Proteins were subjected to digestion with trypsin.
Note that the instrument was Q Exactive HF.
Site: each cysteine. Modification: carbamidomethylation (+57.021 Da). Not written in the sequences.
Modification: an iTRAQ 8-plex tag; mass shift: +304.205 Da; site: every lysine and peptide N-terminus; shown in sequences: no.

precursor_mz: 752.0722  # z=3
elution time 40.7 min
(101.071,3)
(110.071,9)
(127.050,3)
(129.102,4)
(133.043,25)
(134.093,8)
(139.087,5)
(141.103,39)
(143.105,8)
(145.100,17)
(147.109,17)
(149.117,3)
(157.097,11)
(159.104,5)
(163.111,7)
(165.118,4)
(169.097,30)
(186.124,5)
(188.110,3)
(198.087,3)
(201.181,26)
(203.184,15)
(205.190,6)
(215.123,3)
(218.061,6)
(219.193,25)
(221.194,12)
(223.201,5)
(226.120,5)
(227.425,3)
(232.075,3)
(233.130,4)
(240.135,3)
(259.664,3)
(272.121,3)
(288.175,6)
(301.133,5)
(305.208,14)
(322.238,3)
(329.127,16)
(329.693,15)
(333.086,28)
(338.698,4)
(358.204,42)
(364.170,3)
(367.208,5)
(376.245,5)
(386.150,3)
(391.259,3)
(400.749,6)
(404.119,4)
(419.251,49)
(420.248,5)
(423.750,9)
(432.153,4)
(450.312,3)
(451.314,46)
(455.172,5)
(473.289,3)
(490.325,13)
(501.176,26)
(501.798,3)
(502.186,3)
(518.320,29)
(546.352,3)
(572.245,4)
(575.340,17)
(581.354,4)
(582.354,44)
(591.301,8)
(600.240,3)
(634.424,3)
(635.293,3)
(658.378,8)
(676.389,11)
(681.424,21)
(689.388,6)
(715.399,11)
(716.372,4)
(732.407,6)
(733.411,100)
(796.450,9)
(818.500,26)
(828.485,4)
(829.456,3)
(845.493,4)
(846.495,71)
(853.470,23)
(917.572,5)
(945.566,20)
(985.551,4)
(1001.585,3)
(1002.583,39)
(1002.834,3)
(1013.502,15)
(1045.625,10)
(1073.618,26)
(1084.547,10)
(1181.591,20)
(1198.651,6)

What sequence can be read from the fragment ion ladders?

Neutral precursor mass: 2253.195 Da, from m/z 752.0722 at charge 3+.

The y series goes from the C-terminus, and its starting value is water plus a proton (19.018):
y1 451.314: +432.296 = K(+304.21)
y2 582.354: +131.040 = M
y3 681.424: +99.070 = V
y4 796.450: +115.026 = D
y5 853.470: +57.020 = G
y6 1013.502: +160.032 = C(+57.02)
y7 1084.547: +71.045 = A
y8 1181.591: +97.044 = P
Remaining mass between the last y ion and MH+: 1072.61 = unidentified residues

b series, reading in from the N-terminus, initial value a proton (1.007):
b1 419.251: +418.244 = N with the terminal +304.21
b2 518.320: +99.069 = V
b3 575.340: +57.020 = G
b4 676.389: +101.049 = T
b5 733.411: +57.022 = G
b6 846.495: +113.084 = L/I
b7 945.566: +99.071 = V
b8 1002.583: +57.017 = G
b9 1073.618: +71.035 = A

Match: NVGTGLVGAPACGDVMK, calculated mass 2253.207 Da. The ladders do not distinguish L from I.

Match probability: 99%
Fragment ions: b5 = 733.41, b6 = 846.50, b1 = 419.25, y1 = 451.31, y2 = 582.35, b8 = 1002.58, int AP-CO = 141.10, int AP = 169.10, b2 = 518.32, int CGD = 333.09, a6 = 818.50, int PACGD = 501.18, b9 = 1073.62, Imm-C(cam) = 133.04, y5 = 853.47, y3 = 681.42, b7 = 945.57, y8 = 1181.59, b3 = 575.34, int PAC = 329.13, y6 = 1013.50, a2 = 490.33, b5-H2O = 715.40, int VG = 157.10, b4 = 676.39, y7 = 1084.55, a9 = 1045.63, y4 = 796.45, b4-H2O = 658.38, y8 2+ = 591.30, a7 = 917.57, int CGDV = 432.15, int ACGD = 404.12, int VG-CO = 129.10, b6-H2O = 828.49, b8-NH3 = 985.55, int PACGDV = 600.24, int PACG = 386.15, int GDV = 272.12, int AC = 232.08, int APA = 240.14, a1 = 391.26